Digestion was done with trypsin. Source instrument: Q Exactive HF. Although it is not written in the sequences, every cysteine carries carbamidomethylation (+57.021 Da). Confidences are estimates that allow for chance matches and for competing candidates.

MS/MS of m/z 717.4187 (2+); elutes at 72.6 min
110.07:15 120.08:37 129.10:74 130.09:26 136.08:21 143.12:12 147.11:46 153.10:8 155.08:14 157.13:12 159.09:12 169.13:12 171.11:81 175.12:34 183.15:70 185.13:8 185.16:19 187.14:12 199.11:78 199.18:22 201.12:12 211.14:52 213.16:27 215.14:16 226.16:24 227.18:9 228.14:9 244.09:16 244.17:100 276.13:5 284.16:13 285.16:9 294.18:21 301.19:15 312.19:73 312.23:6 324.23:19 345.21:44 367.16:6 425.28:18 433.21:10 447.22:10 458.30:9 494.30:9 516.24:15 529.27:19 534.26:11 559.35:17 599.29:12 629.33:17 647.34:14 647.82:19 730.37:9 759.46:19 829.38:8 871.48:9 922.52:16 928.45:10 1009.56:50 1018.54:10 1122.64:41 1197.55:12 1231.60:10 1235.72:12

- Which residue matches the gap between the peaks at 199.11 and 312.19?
  That is a gap of 113.08, so it matches leucine or isoleucine (L/I) (residue mass 113.08).

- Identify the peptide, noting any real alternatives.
  TPILSYSLTITPK
Reliability: 99%

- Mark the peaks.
  147.11: y1; 244.17: y2; 345.21: y3; 458.30: y4; 559.35: y5; 759.46: y7; 922.52: y8; 1009.56: y9; 1122.64: y10; 1235.72: y11; 199.11: b2; 312.19: b3; 425.28: b4; 129.10: y1-H2O; 130.09: y1-NH3; 226.16: y2-H2O; 294.18: b3-H2O; 494.30: b5-H2O; 171.11: a2; 183.15: internal PI-CO; 187.14: internal LT-CO; 199.18: internal IL-CO; 201.12: internal LS; 211.14: internal PI; 215.14: internal LT; 227.18: internal IL; 324.23: internal PIL; 136.08: imm(Y)

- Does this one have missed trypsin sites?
  Zero missed sites.

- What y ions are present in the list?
  y1, y2, y3, y4, y5, y7, y8, y9, y10 and y11.

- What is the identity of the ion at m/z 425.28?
  m/z 425.28 is due to b4, that is, the first 4 residues (TPIL), charge 1+.

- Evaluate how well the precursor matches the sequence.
  Against the calculated m/z of 717.4161, the error is +3.6 ppm.